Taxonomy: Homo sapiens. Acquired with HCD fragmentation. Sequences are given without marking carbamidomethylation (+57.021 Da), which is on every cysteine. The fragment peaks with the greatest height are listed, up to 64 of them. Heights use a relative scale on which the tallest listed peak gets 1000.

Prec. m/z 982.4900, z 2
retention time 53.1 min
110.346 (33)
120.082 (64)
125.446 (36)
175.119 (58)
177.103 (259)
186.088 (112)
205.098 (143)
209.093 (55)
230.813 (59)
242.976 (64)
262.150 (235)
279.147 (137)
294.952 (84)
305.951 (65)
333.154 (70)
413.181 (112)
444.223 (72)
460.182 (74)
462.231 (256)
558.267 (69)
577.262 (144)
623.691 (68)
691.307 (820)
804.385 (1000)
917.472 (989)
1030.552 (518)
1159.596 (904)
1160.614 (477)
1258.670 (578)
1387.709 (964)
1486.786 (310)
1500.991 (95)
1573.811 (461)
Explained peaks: 175.119 is y1 +R, 262.150 is y2 +S, 462.231 is y4 +AE, 577.262 is y5 +D, 691.307 is y6 +N, 917.472 is y8 +LL, 1030.552 is y9 +I, 1258.670 is y11 +VE, 1387.709 is y12 +E, 1486.786 is y13 +V, 1573.811 is y14 +S, 205.098 is b2 +GF, 804.385 is b8, 1159.596 is b11 +EIL, 444.223 is y4-H2O, 460.182 is b5-NH3, 558.267 is b6-H2O, 177.103 is a2, 186.088 is int GQ, 333.154 is int FGQ, 120.082 is immonium F
Ranked matches:
1. GFGQSVEVEILLNDAESR with an M+1 precursor, fairly confident
Chemical formula: C84H135N23O31
Calculated mass: 1961.9694 Da
Cleavages seen: 14 of 17
From protein: Vacuolar protein sorting-associated protein 26B (VPS26B, Q4G0F5)
Protein positions: 5-22
Protein's organism: Homo sapiens